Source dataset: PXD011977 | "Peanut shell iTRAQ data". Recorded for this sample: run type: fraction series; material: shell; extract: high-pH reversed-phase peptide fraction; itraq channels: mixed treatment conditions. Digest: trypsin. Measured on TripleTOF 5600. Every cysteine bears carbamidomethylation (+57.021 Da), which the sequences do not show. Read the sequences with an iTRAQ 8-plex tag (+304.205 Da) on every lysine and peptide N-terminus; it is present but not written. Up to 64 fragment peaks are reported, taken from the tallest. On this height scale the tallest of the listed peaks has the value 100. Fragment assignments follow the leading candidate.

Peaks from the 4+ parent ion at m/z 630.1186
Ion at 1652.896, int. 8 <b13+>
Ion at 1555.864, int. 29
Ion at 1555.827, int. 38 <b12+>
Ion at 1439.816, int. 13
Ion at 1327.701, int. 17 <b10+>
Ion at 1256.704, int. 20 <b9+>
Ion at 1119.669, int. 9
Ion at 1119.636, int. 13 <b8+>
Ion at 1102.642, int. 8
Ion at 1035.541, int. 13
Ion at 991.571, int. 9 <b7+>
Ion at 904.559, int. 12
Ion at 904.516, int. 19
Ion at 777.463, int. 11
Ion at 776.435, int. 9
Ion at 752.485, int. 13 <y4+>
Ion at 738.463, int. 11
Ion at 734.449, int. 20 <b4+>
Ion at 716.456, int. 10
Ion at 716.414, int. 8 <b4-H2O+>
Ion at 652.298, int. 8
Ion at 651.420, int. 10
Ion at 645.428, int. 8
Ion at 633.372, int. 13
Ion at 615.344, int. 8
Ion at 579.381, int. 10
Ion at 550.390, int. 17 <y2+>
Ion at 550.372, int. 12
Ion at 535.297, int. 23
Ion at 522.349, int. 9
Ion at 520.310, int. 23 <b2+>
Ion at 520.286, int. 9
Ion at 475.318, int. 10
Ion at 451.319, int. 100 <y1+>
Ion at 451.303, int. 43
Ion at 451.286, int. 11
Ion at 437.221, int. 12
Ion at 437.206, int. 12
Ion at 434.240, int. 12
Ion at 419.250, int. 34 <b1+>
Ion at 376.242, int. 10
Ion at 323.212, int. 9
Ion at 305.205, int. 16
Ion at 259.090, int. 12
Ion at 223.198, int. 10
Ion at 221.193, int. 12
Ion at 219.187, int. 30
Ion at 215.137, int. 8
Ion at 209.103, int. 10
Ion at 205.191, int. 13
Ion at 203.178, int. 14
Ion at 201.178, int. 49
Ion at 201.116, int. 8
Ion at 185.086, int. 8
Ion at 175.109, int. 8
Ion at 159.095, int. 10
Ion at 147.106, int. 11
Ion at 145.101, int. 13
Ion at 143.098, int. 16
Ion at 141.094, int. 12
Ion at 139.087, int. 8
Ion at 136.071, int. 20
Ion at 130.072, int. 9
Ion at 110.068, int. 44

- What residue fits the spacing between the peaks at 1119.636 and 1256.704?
  Difference 137.068, in line with histidine (H) (residue mass 137.059).

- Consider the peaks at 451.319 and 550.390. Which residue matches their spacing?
  Observed 99.071, residue mass 99.068, matched to valine (V).

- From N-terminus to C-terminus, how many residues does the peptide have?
  18 residues in total.

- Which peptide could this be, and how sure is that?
  NTLTLGSQHALDPLTTVK, near certain, 99%

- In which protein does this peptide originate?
  Mitochondrial outer membrane protein porin (Ahy_B10g105436, A0A444X7Z4), residues 276 to 293; it is shared, with other genes numbering 1.

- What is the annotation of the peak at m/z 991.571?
  The peak at m/z 991.571 belongs to b7+, i.e. the first 7 residues (NTLTLGS), charge 1+.